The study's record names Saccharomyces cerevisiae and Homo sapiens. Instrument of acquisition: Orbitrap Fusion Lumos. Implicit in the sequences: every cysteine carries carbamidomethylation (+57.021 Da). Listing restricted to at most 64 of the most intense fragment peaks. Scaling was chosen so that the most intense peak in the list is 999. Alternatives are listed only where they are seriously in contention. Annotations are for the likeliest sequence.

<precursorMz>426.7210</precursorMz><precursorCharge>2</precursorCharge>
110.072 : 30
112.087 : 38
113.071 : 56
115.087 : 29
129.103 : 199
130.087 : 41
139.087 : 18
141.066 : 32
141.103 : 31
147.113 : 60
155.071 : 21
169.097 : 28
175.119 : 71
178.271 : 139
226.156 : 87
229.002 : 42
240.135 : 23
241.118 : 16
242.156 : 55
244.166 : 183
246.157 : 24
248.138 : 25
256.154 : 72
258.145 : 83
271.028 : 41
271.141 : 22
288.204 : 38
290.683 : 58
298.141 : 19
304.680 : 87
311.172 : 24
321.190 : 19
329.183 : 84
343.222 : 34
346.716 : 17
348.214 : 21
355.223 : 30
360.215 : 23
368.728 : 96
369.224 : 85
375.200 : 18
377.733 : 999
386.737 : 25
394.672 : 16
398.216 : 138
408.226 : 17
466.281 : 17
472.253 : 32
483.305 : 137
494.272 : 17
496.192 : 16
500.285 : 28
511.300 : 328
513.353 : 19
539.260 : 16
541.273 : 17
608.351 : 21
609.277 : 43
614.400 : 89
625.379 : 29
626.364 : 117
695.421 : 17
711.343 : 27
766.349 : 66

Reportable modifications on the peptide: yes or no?
Modified: yes (phosphorylation on S5).

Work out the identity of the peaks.
147.113  y1 +K
244.166  y2 +P
609.277  b5
129.103  y1-18
130.087  y1-17
226.156  y2-18
626.364  y6-98
511.300  b5-98
256.154  b5-98(2+)
608.351  b6-98
304.680  b6-98(2+)
377.733  prec-98(2+)

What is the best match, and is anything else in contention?
KNKAS(+79.97)PK (99%)

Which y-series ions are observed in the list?
y1 and y2.

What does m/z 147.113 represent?
The peak at m/z 147.113 is assigned to y1, which represents the last residue (K), charge 1+.